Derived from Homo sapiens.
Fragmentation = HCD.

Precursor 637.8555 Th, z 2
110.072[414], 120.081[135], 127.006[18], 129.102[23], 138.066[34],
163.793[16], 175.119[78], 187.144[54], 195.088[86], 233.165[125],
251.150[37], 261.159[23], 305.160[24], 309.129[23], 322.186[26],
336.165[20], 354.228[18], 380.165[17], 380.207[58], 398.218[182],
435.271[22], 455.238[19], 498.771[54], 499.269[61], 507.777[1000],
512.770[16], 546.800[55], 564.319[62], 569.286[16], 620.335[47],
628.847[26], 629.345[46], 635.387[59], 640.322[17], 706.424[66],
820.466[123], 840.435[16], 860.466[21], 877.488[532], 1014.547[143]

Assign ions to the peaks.
y1 = 175.119, y2 = 322.186, y3 = 435.271, y5 = 635.387, y6 = 706.424, y7 = 820.466, y8 = 877.488, y9 = 1014.547, y9²⁺ = 507.777, y10²⁺ = 564.319, b2 = 261.159, b3 = 398.218, b4 = 455.238, b5 = 569.286, b6 = 640.322, b8 = 840.435, y2-NH3 = 305.160, y8-NH3 = 860.466, y9-H2O²⁺ = 498.771, y9-NH3²⁺ = 499.269, b3-H2O = 380.207, a2 = 233.165, parent-H2O²⁺ = 628.847, parent-NH3²⁺ = 629.345, internal-HG = 195.088, internal-LH = 251.150, internal-HGN = 309.129, internal-HGNA = 380.165, imm(H) = 110.072, imm(F) = 120.081

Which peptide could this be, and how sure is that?
* FLHGNASLLFR 99%

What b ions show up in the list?
b2, b3, b4, b5, b6 and b8.

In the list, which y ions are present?
y1, y2, y3, y5, y6, y7, y8, y9 and y10.

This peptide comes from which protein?
Breast cancer anti-estrogen resistance protein 1 (BCAR1, P56945), residues 596 to 606.

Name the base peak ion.
That peak, m/z 507.777, is y9²⁺: the last 9 residues (HGNASLLFR), charge 2+.